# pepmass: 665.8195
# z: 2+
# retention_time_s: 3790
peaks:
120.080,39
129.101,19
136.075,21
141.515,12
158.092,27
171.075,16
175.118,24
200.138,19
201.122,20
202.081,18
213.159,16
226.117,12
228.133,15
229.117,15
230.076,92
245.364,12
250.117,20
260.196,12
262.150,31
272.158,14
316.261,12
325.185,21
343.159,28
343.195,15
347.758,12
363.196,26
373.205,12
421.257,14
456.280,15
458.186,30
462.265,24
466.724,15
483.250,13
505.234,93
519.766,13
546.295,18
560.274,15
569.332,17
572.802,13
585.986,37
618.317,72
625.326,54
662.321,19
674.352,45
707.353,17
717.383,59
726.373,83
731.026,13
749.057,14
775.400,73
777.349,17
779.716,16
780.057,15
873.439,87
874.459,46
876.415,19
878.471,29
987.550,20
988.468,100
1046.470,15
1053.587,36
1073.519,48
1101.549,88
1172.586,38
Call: [+57.0215]-GDLDFTYVTSR (prob. 70%); other (prob. 30%)
Fragment assignments: 120.08 (imm F), 136.08 (imm Y), 158.09 (y1-NH3), 175.12 (y1), 201.12 (internal-VT), 202.08 (a2), 229.12 (internal-DL), 230.08 (b2), 262.15 (y2), 343.16 (b3), 363.20 (y3), 458.19 (b4), 462.27 (y4), 625.33 (y5), 726.37 (y6), 873.44 (y7), 988.47 (y8), 1101.55 (y9)

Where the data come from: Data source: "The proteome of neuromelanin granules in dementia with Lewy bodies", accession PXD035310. Sampled organism(s): Homo sapiens. The digesting enzyme was trypsin. Instrument: Orbitrap Fusion Lumos, HCD.